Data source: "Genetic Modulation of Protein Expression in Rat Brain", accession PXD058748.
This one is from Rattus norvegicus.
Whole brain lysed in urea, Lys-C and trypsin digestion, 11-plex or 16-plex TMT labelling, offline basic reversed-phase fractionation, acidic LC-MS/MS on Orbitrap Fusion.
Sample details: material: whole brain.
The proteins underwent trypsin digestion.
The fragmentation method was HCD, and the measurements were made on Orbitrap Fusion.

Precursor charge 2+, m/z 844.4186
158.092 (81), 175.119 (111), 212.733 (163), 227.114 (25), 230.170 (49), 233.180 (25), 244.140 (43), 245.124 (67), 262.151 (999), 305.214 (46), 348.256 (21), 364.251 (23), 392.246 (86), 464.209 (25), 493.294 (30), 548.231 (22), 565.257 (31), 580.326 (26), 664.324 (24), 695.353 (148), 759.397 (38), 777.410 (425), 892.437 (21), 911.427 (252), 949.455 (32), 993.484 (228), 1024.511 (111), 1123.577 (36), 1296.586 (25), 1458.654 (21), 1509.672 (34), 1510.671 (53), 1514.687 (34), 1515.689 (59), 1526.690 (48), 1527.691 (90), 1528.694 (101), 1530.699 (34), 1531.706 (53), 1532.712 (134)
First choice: [TMTpro]-STSDTDLVTSDSR
Conf.: 99%
Other candidates: none
Formula: C61[13C]7H115N17[15N]2O30; Share of listed intensity explained: 75%; Backbone bonds with an ion: 11 of 12; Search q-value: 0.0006; From protein: HECT-type E3 ubiquitin transferase (Hecw1, A6K9C4); Taxon: Rattus norvegicus; Precursor neutral mass: 1686.823 Da; Residues whose order the peaks leave open: S10-D11
Annotated peaks: 175.119 (y1 +R), 262.151 (y2 +S), 464.209 (y4 +SD), 565.257 (y5 +T), 664.324 (y6 +V), 777.410 (y7 +L), 892.437 (y8 +D), 993.484 (y9 +T), 1296.586 (y12 +TSD), 392.246 (b1 +[TMTpro]-S), 493.294 (b2 +T), 580.326 (b3 +S), 695.353 (b4 +D), 911.427 (b6 +TD), 1024.511 (b7 +L), 1123.577 (b8 +V), 158.092 (y1-NH3), 244.140 (y2-H2O), 245.124 (y2-NH3), 548.231 (y5-NH3), 759.397 (y7-H2O), 364.251 (a1), 305.214 (whole tag)